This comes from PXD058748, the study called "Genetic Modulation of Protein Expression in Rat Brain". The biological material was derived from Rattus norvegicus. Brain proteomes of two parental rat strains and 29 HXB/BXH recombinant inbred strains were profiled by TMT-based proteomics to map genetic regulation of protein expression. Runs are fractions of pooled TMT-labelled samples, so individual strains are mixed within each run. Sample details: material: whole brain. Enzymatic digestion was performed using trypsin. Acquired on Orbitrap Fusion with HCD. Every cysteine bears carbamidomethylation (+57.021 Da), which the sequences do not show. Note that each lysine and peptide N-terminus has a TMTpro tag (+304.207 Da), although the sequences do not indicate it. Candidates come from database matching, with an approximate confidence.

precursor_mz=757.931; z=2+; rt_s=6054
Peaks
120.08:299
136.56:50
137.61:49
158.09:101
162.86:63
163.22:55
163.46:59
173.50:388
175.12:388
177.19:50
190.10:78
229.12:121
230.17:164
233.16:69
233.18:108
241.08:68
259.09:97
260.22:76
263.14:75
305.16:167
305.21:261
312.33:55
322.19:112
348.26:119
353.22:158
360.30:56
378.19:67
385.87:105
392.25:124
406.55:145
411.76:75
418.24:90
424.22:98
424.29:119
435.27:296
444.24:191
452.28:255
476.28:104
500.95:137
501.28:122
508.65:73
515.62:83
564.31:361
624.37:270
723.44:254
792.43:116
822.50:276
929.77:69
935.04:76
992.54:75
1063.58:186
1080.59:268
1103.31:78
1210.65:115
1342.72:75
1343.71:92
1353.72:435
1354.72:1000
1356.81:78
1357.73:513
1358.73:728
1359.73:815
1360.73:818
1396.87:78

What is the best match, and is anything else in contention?
- FATVVEELFR | secure, 99%

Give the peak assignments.
175.12: y1 | 564.31: y4 | 120.08: imm(F) | 435.27: y3 | 822.50: b5 | 624.37: b3 | 1080.59: b7 | 305.21: tag ion | 452.28: b1 | 723.44: b4 | 1063.58: y9 | 305.16: y2-NH3 | 424.29: a1 | 792.43: y6 | 322.19: y2 | 158.09: y1-NH3 | 418.24: y3-NH3 | 992.54: y8

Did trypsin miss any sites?
No missed cleavages.

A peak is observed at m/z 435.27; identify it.
For m/z 435.27, the assignment is y3: the last 3 residues (LFR), charge 1+.

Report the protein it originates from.
Apoptosis regulator Bcl-2 (Bcl2, P49950), residues 127 to 136; the same sequence is also encoded elsewhere (other genes: 2).